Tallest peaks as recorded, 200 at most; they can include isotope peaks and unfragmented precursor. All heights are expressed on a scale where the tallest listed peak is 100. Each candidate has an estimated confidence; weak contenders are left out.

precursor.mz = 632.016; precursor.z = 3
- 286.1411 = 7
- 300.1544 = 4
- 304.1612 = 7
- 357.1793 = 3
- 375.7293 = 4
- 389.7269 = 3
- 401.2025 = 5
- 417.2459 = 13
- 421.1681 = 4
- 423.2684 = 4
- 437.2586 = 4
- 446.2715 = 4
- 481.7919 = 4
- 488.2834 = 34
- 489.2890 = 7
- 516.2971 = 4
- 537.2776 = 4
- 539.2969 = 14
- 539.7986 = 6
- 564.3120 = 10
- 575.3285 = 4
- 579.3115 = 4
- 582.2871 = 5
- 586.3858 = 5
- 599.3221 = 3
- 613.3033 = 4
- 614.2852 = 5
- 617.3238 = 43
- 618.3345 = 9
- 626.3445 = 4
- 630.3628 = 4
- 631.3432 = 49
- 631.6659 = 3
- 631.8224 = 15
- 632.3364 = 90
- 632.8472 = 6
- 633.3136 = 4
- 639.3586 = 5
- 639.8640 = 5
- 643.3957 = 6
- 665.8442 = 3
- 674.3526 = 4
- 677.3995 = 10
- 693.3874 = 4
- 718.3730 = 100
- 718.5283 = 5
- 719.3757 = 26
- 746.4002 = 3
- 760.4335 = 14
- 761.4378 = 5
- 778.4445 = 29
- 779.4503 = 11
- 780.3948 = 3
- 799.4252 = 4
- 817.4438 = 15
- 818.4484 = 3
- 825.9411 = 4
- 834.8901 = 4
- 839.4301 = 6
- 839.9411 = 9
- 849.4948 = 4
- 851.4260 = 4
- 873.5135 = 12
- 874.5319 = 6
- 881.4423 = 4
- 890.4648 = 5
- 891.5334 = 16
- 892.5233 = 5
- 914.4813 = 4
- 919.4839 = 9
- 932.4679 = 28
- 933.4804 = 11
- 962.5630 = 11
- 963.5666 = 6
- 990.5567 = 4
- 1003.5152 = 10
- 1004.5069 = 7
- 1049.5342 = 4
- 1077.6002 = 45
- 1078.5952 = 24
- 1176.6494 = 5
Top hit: LLAHELTLADVTEALER
Chance of being right: 99%
Calculated monoisotopic mass: 1893.0207 Da
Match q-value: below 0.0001
Protein match: Heavy metal efflux pump, CzcA family (MXAN_7437, Q1CVN1)
Measured neutral mass: 1893.026 Da
Ions assigned: {"304.16": "y2", "417.25": "y3", "488.28": "y4", "617.32": "y5", "718.37": "y6", "817.44": "y7", "932.47": "y8", "1003.52": "y9", "564.31": "b5", "677.40": "b6", "778.44": "b7", "389.73": "b7++", "891.53": "b8", "446.27": "b8++", "962.56": "b9", "481.79": "b9++", "1077.60": "b10", "539.30": "b10++", "1176.65": "b11", "639.36": "b12++", "599.32": "y5-H2O", "799.43": "y7-H2O", "760.43": "b7-H2O", "873.51": "b8-H2O", "437.26": "b8-H2O++", "630.36": "b12-H2O++", "626.34": "precursor-NH3+++", "286.14": "internal ADV", "300.15": "internal LAD", "401.20": "internal TLAD", "489.29": "y4 iso1", "539.80": "b10++ iso1", "639.86": "b12++ iso1", "719.38": "y6 iso1", "761.44": "b7-H2O iso1", "779.45": "b7 iso1", "818.45": "y7 iso1", "963.57": "b9 iso1", "1078.60": "b10 iso1"}

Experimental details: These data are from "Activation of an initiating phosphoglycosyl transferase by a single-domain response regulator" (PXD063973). Organism(s): Myxococcus xanthus DK 1622. Proteins were cut into peptides with trypsin. Setup: Orbitrap Exploris 480, HCD.